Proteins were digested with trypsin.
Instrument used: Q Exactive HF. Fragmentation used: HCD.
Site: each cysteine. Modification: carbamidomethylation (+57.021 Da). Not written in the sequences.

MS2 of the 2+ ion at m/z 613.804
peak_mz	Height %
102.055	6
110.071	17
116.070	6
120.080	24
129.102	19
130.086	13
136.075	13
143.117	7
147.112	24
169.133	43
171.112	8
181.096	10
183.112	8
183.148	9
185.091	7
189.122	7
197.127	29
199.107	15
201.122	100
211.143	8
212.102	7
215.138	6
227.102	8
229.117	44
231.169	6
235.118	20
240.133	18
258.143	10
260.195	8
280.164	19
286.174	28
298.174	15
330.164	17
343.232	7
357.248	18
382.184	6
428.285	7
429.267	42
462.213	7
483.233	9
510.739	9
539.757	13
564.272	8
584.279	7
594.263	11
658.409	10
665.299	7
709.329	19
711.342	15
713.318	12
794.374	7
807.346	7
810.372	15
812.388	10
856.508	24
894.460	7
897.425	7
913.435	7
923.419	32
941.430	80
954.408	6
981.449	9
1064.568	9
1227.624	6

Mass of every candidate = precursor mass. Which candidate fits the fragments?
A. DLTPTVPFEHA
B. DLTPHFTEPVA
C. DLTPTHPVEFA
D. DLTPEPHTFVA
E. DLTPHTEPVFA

Best fit: B
b and y ions matched to peaks: 2 for A, 8 for B, 2 for C, 3 for D and 4 for E.

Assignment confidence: 0.99
Annotation:
102.06  Imm-E
110.07  Imm-H
120.08  Imm-F
171.11  y2-H2O
189.12  y2
201.12  a2
229.12  b2
286.17  y3
330.16  b3
382.18  internal PHF
462.21  b8-H2O^2
483.23  internal TPHF
510.74  b9-H2O^2
564.27  b5
709.33  internal PHFTEP
711.34  b6
794.37  b7-H2O
812.39  b7
913.44  a8
923.42  b8-H2O
941.43  b8